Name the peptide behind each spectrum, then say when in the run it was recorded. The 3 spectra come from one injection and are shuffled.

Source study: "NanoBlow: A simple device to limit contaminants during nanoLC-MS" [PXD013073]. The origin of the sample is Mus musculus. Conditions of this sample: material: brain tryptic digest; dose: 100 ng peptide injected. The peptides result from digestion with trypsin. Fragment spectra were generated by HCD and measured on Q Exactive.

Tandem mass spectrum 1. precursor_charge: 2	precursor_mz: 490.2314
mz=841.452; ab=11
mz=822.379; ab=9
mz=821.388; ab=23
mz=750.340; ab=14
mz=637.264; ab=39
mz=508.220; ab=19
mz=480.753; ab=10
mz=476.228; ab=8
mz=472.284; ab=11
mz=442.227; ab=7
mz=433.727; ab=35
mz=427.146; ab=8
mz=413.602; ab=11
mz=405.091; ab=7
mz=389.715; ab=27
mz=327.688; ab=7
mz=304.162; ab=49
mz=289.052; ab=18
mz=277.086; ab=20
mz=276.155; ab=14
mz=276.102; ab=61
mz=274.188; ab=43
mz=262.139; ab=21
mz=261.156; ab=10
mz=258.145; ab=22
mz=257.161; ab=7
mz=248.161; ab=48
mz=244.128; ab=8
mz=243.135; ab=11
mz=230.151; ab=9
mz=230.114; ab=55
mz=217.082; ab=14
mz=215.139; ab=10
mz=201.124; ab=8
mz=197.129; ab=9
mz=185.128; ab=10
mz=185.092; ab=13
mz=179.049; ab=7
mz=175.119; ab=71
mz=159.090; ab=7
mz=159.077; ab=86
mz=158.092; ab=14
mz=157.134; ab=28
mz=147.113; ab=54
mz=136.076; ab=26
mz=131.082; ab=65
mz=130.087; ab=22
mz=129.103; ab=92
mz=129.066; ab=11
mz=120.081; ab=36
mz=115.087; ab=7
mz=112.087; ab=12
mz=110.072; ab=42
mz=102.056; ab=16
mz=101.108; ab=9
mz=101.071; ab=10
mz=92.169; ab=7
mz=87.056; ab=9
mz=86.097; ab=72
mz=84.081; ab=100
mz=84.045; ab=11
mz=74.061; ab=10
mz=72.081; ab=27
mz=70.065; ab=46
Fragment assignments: 147.113 (y1 +K) | 261.156 (y2 +N) | 508.220 (y4 +SC[+57.0215]) | 637.264 (y5 +E) | 750.340 (y6 +I) | 821.388 (y7 +A) | 159.077 (b2 +SA) | 230.114 (b3 +A) | 129.103 (y1-H2O) | 130.087 (y1-NH3) | 244.128 (y2-NH3) | 131.082 (a2) | 84.045 (Imm-E-H2O) | 84.081 (Imm-K-NH3) | 86.097 (Imm-L/I) | 87.056 (Imm-N) | 101.108 (Imm-K) | 102.056 (Imm-E)
Proposed peptide: SAAIESC[+57.0215]NK
Probability: 99%
RT (min): 11.2

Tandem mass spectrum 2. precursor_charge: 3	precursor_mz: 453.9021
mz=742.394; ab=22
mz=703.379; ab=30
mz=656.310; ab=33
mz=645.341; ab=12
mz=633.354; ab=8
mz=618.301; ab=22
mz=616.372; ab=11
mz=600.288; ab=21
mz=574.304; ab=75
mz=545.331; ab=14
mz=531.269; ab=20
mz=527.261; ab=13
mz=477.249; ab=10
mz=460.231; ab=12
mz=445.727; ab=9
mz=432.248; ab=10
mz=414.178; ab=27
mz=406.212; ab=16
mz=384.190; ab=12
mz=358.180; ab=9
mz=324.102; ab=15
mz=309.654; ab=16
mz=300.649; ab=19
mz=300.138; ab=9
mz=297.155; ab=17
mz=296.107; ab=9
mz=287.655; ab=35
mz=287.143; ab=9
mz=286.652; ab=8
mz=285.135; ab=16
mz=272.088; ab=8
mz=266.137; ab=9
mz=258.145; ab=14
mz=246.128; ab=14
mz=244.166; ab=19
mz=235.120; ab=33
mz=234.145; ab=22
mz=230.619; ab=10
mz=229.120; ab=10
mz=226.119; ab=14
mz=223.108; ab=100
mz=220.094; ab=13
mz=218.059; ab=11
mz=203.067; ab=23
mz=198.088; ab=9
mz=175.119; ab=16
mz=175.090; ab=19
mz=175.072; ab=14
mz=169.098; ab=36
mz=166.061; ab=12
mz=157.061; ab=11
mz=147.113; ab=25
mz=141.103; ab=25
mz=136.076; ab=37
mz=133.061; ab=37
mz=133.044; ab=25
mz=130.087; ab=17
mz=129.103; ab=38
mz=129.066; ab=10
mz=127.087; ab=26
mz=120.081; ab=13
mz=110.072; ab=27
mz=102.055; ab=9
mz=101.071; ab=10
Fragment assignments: 147.113 (y1 +K) | 406.212 (y3 +MQ) | 477.249 (y4 +A) | 574.304 (y5 +P) | 287.655 (y5^2) | 645.341 (y6 +A) | 742.394 (y7 +P) | 235.120 (b2 +PH) | 460.231 (b4 +PQ) | 230.619 (b4^2) | 531.269 (b5 +A) | 266.137 (b5^2) | 618.301 (b6 +S) | 309.654 (b6^2) | 358.180 (b7^2 +P) | 129.103 (y1-H2O) | 130.087 (y1-NH3) | 258.145 (y2-NH3) | 600.288 (b6-H2O) | 300.649 (b6-H2O^2) | 297.155 (internal PQA) | 300.138 (internal PAM) | 384.190 (internal PQAS) | 101.071 (Imm-Q) | 110.072 (Imm-H)
Proposed peptide: PHPQASPAPAMQK
Probability: 99%
RT (min): 19.9

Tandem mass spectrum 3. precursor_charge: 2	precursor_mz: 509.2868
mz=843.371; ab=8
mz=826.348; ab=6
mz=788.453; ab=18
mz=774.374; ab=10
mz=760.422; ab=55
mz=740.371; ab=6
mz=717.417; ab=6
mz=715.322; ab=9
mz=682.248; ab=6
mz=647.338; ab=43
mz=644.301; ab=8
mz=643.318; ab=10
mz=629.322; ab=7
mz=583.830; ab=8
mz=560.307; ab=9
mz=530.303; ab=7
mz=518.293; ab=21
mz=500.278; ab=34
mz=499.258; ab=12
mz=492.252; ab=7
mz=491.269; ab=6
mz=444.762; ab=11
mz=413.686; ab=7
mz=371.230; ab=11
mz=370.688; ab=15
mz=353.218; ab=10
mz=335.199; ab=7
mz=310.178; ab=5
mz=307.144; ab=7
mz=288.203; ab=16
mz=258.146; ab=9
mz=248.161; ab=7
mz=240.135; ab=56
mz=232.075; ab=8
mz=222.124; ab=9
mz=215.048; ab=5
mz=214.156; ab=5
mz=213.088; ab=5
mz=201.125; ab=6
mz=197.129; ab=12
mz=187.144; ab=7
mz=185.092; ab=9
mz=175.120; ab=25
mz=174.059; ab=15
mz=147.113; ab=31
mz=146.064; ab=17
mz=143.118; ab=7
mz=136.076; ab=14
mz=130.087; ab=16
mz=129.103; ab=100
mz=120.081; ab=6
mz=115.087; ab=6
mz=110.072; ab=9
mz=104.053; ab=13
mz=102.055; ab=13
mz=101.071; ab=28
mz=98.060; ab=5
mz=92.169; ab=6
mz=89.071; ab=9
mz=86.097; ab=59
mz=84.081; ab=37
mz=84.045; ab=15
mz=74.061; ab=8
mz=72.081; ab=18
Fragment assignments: 175.120 (y1 +R) | 288.203 (y2 +L) | 518.293 (y4 +TE) | 647.338 (y5 +E) | 760.422 (y6 +I) | 444.762 (y7^2 +K) | 258.146 (b2 +EK) | 371.230 (b3 +I) | 500.278 (b4 +E) | 629.322 (y5-H2O) | 240.135 (b2-H2O) | 353.218 (b3-H2O) | 102.055 (a1) | 74.061 (Imm-T) | 84.045 (Imm-E-H2O) | 84.081 (Imm-K-NH3) | 86.097 (Imm-L/I)
Proposed peptide: EKIETELR
Probability: 90%
RT (min): 23.3